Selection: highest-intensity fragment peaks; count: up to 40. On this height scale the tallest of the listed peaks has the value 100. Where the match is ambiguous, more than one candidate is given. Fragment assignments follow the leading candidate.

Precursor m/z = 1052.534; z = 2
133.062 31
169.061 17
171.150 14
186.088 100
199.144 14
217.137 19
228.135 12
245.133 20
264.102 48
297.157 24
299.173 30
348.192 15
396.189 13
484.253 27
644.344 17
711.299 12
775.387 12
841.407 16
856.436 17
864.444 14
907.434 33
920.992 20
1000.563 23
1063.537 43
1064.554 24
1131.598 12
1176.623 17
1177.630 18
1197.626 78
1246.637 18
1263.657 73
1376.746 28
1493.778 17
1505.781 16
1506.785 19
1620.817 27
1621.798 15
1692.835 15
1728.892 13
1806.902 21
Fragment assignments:
y1	133.06
b2-NH3	169.06
b2	186.09
int(LM-CO)	217.14
int(LN)	228.14
int(LM)	245.13
y2	264.10
int(PAQ)	297.16
b3	299.17
int(SFL)	348.19
b4-NH3	396.19
b5	484.25
int(PAQSFL)	644.34
b7-NH3	711.30
b8	841.41
b16²⁺	864.44
y8	907.43
b17²⁺	920.99
y9	1063.54
y10	1176.62
y10 isotope	1177.63
b11	1197.63
y11-NH3	1246.64
y11	1263.66
y12	1376.75
b14	1493.78
y13	1505.78
y13 isotope	1506.79
y14	1620.82
Rank 1: GQLNADEISLRPAQSFLMN
P(correct): 99%
Monoisotopic mass: 2103.0419 Da | Share of listed intensity explained: 82% | Bond coverage: 13 of 18 | Protein: Eukaryotic translation initiation factor 4 gamma 2 (EIF4G2, P78344) | Organism: Homo sapiens

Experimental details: Sample origin: Homo sapiens. Fragmentation mode: HCD.